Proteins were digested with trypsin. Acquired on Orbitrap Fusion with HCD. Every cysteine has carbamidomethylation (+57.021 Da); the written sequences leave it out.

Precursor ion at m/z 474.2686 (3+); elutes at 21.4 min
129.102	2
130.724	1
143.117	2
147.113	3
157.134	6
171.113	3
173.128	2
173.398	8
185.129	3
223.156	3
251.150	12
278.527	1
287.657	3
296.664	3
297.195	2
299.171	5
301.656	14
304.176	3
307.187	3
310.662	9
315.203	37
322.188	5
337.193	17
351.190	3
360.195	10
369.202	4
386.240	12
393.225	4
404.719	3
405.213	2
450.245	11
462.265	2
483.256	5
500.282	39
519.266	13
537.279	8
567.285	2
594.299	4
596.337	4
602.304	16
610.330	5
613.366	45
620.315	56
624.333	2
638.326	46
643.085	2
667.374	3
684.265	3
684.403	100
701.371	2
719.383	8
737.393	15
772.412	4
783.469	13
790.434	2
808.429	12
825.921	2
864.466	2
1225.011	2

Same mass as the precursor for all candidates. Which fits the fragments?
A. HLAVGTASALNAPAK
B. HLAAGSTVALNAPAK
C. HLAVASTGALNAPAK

B
Matched ions (b and y): 13 for A, 18 for B and 13 for C.

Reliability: 99%
What each peak is: 684.403 = y7; 620.315 = b7-18; 638.326 = b7; 613.366 = y6; 500.282 = y5; 315.203 = y3; 737.393 = b8; 783.469 = y8; 519.266 = b6-18; 251.150 = b2; 808.429 = b9; 386.240 = y4; 450.245 = b5; 360.195 = b8-18^2+; 310.662 = b7-18^2+; 537.279 = b6; 719.383 = b8-18; 157.134 = internal LA-28; 483.256 = y5-17; 610.330 = a7; 299.171 = internal ALN; 322.188 = b3; 393.225 = b4; 369.202 = b8^2+; 596.337 = y6-17; 147.113 = y1; 307.187 = y6^2+; 185.129 = internal LA; 171.113 = internal VA; 223.156 = a2; 304.176 = b3-18; 404.719 = b9^2+; 667.374 = y7-17; 129.102 = y1-18; 143.117 = internal VA-28